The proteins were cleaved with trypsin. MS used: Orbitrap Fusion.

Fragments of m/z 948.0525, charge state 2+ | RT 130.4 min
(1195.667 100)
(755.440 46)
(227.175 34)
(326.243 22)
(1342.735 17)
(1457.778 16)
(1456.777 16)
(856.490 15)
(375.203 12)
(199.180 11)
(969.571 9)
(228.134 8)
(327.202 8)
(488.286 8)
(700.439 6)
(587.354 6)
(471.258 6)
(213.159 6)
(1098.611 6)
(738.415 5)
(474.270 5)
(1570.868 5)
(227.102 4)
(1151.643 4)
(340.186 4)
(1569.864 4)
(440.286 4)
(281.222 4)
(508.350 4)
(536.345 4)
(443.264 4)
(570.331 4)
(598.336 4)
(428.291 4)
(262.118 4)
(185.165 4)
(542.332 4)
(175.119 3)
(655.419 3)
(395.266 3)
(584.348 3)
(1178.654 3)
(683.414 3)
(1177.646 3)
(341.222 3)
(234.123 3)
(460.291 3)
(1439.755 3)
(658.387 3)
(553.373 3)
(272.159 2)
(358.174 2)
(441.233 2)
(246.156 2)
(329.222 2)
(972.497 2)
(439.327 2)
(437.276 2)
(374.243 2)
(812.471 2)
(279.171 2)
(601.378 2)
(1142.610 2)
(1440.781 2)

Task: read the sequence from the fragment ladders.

Precursor at m/z 948.0525 and 2+, hence neutral mass 1894.090 Da.

y series, read from the C-terminus, beginning at water plus a proton (19.018):
y1 175.119: +156.101 = R
y2 246.156: +71.037 = A
y4 460.291: +214.135 = a gap that could be L/I + T
y6 658.387: +198.096 = a gap that could be P + T
y7 755.440: +97.053 = P
y8 856.490: +101.050 = T
y9 969.571: +113.081 = L/I
y10 1098.611: +129.040 = E
y11 1195.667: +97.056 = P
y12 1342.735: +147.068 = F
y13 1456.777: +114.042 = N
y14 1569.864: +113.087 = L/I
Mass difference, last y ion to MH+: 325.23 = an unresolved gap

b ladder as read from the N-terminus, with a proton (1.007) as the base:
b2 227.175: +226.168 = possibly L/I + L/I
b3 326.243: +99.068 = V
b4 439.327: +113.084 = L/I
b5 553.373: +114.046 = N
b6 700.439: +147.066 = F

Partial sequence: (226.168 Da)VLNFPELTP(198.096 Da)(214.135 Da)AR. Mass does not tell L from I, so L stands for either.

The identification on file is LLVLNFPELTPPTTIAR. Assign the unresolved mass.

Gap 226.168 -> LL (226.168)
Gap 198.096 -> PT (198.100)
Gap 214.135 -> TI (214.132)
Peptide mass: 1894.093 Da (calculated).

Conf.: confident, 99%
Ions assigned:
y1 175.119
y2 246.156
y4 460.291
y6 658.387
y7 755.440
y8 856.490
y9 969.571
y10 1098.611
y11 1195.667
y11^2+ 598.336
y12 1342.735
y13 1456.777
y14 1569.864
b2 227.175
b3 326.243
b4 439.327
b5 553.373
b6 700.439
y4-17 443.264
y7-17 738.415
y11-18 1177.646
y13-17 1439.755
b5-17 536.345
b6-17 683.414
a2 199.180
internal LV-28 185.165
internal LV 213.159
internal PE 227.102
internal LN 228.134
internal NF-28 234.123
internal NF 262.118
internal VLN 327.202
internal PEL 340.186
internal LNF 375.203
internal LVLN 440.286
internal PELT 441.233
internal VLNF 474.270
y11-18 M+1 1178.654
y13 M+1 1457.778
y14 M+1 1570.868